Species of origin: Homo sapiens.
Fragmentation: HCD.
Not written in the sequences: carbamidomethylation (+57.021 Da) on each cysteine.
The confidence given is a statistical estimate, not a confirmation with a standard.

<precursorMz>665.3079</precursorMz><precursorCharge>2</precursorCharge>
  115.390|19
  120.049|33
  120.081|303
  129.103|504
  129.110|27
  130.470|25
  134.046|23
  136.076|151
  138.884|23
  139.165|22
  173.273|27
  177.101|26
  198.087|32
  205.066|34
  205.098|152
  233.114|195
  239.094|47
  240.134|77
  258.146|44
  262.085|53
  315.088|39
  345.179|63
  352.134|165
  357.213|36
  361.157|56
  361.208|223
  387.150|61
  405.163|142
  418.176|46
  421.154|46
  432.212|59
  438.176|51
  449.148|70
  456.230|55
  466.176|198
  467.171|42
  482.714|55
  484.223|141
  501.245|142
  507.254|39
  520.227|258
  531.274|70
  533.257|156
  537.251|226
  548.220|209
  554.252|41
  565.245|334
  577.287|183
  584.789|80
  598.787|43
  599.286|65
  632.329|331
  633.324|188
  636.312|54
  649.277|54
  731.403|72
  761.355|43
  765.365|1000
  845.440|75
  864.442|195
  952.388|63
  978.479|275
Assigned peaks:
134.046  y1
233.114  y2
361.208  y3
577.287  y5
765.365  y7
864.442  y8
978.479  y9
205.098  b2
352.134  b3
466.176  b4
565.245  b5
598.787  b11²⁺
554.252  y10-H2O²⁺
449.148  b4-NH3
501.245  b5-CH4SO
548.220  b5-NH3
177.101  a2
537.251  a5
205.066  int GM[+15.9949]
240.134  int EK-H2O
258.146  int EK
262.085  int M[+15.9949]N
345.179  int SEK
357.213  int EKV
361.157  int M[+15.9949]NV
405.163  int TSSE
418.176  int GM[+15.9949]NV
432.212  int SSEK
120.081  immonium F
Candidate: FGM[+15.9949]NVTSSEKVD (99%)
Formula: C55H88N14O22S
Calculated monoisotopic mass: 1328.5918 Da
Share of listed intensity explained: 61%
Protein: Phosphatidylinositol-3,5-bisphosphate 3-phosphatase MTMR14 (MTMR14, Q8NCE2)
Residues whose order the peaks leave open: F1-G2, T6-S7, S8-E9